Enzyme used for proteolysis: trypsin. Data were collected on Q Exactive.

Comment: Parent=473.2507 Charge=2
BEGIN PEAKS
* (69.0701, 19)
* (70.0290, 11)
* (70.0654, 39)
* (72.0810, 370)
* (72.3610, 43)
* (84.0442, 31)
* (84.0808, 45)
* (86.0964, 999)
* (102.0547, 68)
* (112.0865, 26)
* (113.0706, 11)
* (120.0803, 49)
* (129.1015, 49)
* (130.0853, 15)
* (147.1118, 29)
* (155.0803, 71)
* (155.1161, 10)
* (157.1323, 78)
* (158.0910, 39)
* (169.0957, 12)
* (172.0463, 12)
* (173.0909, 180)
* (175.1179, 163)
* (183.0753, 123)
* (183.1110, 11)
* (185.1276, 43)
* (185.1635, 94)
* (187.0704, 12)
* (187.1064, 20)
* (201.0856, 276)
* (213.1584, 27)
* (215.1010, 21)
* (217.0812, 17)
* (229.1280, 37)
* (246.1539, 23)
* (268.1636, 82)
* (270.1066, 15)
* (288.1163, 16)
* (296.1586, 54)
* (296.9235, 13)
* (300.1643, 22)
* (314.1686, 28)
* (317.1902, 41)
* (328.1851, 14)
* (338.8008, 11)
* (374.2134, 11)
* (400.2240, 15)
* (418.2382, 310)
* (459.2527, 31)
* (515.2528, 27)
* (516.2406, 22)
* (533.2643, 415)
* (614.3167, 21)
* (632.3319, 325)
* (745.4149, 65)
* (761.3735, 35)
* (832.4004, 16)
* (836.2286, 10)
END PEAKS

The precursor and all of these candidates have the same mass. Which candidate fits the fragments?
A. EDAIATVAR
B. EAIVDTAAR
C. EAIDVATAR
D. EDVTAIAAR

The answer is B.

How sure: 99%
Ion assignments: immonium V (72.08); immonium E-H2O (84.04); immonium L/I (86.10); a1 (102.05); immonium R-NH3 (112.09); internal AI-CO (157.13); y1-NH3 (158.09); a2 (173.09); y1 (175.12); b2-H2O (183.08); internal AI (185.13); internal IV-CO (185.16); internal VD-CO (187.11); b2 (201.09); internal IV (213.16); internal VD (215.10); internal DT (217.08); y2-NH3 (229.13); y2 (246.15); internal DTA-H2O (270.11); internal DTA (288.12); b3-H2O (296.16); y3-NH3 (300.16); b3 (314.17); y3 (317.19); internal IVD (328.19); y4-H2O (400.22); y4 (418.24); y5-H2O (515.25); y5-NH3 (516.24); y5 (533.26); y6-H2O (614.32); y6 (632.33); y7 (745.41)